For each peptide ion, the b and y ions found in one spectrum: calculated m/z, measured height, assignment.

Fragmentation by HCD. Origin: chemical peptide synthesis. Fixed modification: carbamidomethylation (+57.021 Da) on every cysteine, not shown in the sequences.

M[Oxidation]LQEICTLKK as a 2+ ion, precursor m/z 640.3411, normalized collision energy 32
147.113  26% [y1]
261.127  42% [b2]
275.208  34% [y2]
325.189  24% [y5^2+]
381.731  2% [y6^2+]
388.292  12% [y3]
389.185  46% [b3]
446.252  1% [y7^2+]
489.340  19% [y4]
510.281  13% [y8^2+]
518.228  24% [b4]
566.823  11% [y9^2+]
631.312  15% [b5]
649.370  59% [y5]
762.454  49% [y6]
791.343  3% [b6]
891.497  91% [y7]
1005.474  1% [b8]
1019.555  100% [y8]
1132.639  18% [y9]

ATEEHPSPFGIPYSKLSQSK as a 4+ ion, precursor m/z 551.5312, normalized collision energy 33
147.113  5% [y1]
173.092  15% [b2]
234.145  7% [y2]
346.526  3% [y9^3+]
362.203  2% [y3]
376.664  1% [b7^2+]
389.227  2% [y7^2+]
449.235  13% [y4]
470.759  7% [y8^2+]
484.601  6% [y13^3+]
519.285  100% [y9^2+]
562.320  15% [y5]
568.236  6% [b5]
575.827  1% [y10^2+]
583.777  1% [b11^2+]
591.649  3% [y16^3+]
604.338  6% [y11^2+]
677.678  3% [y18^3+]
677.872  5% [y12^2+]
690.414  9% [y6]
711.360  2% [y19^3+]
726.398  13% [y13^2+]
752.321  8% [b7]
769.914  3% [y14^2+]
777.446  32% [y7]
818.441  8% [y15^2+]
886.970  1% [y16^2+]
940.510  20% [y8]
1037.563  71% [y9]
1053.464  7% [b10]
1166.548  1% [b11]
1207.668  2% [y11]

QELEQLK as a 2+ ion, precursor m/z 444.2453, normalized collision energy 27
147.113  59% [y1]
258.108  26% [b2]
259.153  1% [y4^2+]
260.197  47% [y2]
315.695  46% [y5^2+]
371.193  16% [b3]
380.216  1% [y6^2+]
388.255  50% [y3]
517.298  100% [y4]
628.294  1% [b5]
630.382  93% [y5]
759.425  12% [y6]

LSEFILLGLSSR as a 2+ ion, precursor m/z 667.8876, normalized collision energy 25
201.123  17% [b2]
262.151  13% [y2]
330.166  17% [b3]
349.183  23% [y3]
462.267  9% [y4]
477.234  30% [b4]
519.289  100% [y5]
590.318  23% [b5]
611.346  8% [y11^2+]
632.373  52% [y6]
703.403  18% [b6]
745.457  72% [y7]
816.487  14% [b7]
858.541  29% [y8]
1005.609  26% [y9]
1134.652  14% [y10]
1221.684  8% [y11]

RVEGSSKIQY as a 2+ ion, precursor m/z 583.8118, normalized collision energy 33
182.081  8% [y1]
256.177  2% [b2]
310.140  33% [y2]
372.704  7% [b7^2+]
385.219  13% [b3]
423.224  5% [y3]
429.246  31% [b8^2+]
442.241  4% [b4]
493.275  38% [b9^2+]
529.273  27% [b5]
551.319  2% [y4]
616.305  49% [b6]
638.351  1% [y5]
744.400  100% [b7]
782.404  2% [y7]
857.484  76% [b8]
911.447  2% [y8]
985.543  2% [b9]
1010.515  1% [y9]